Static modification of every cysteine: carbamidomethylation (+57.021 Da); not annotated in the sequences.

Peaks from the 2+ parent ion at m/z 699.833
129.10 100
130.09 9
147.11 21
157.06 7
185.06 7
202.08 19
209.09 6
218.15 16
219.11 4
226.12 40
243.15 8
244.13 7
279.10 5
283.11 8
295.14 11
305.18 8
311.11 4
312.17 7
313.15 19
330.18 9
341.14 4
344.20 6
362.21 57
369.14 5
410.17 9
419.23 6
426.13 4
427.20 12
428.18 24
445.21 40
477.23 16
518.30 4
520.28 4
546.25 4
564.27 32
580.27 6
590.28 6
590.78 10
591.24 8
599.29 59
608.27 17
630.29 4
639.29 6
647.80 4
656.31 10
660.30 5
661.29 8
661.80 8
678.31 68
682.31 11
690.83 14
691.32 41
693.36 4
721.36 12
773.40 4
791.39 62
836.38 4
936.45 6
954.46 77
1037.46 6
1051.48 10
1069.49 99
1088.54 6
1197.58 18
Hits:
  SNKDYLNSDGSAK (confidence 99%)
Modified residues: none; Calculated monoisotopic mass: 1397.6423 Da; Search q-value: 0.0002; Observed mass: 1397.651 Da; Order not fixed by the main ion series: none
Fragment ions:
129.10 100 y1-H2O+
130.09 9 y1-NH3+
147.11 21 y1+
157.06 7 unassigned
185.06 7 b2-NH3+
202.08 19 b2+
209.09 6 unassigned
218.15 16 y2+
219.11 4 unassigned
226.12 40 unassigned
243.15 8 internal NK
244.13 7 internal KD
279.10 5 internal DY
283.11 8 unassigned
295.14 11 unassigned
305.18 8 y3+
311.11 4 unassigned
312.17 7 b3-H2O+
313.15 19 b3-NH3+
330.18 9 b3+
341.14 4 unassigned
344.20 6 y4-H2O+
362.21 57 y4+
369.14 5 unassigned
410.17 9 unassigned
419.23 6 unassigned
426.13 4 unassigned
427.20 12 b4-H2O+
428.18 24 b4-NH3+
445.21 40 b4+
477.23 16 y5+
518.30 4 unassigned
520.28 4 internal KDYL
546.25 4 y6-H2O+
564.27 32 y6+
580.27 6 a5+
590.28 6 unassigned
590.78 10 y11-NH3++
591.24 8 unassigned
599.29 59 y11++
608.27 17 b5+
630.29 4 unassigned
639.29 6 unassigned
647.80 4 y12-NH3++
656.31 10 y12++
660.30 5 y7-H2O+
661.29 8 y7-NH3+
661.80 8 unassigned
678.31 68 y7+
682.31 11 unassigned
690.83 14 p-H2O++
691.32 41 p-NH3++
693.36 4 a6+
721.36 12 b6+
773.40 4 unassigned
791.39 62 y8+
836.38 4 unassigned
936.45 6 y9-H2O+
954.46 77 y9+
1037.46 6 b9+
1051.48 10 y10-H2O+
1069.49 99 y10+
1088.54 6 unassigned
1197.58 18 y11+

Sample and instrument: Experimental condition: run type: standard; material: synthetic tryptic peptide pool. MS2 spectra: HCD, acquired on Orbitrap Fusion ETD. Material: synthetic peptides.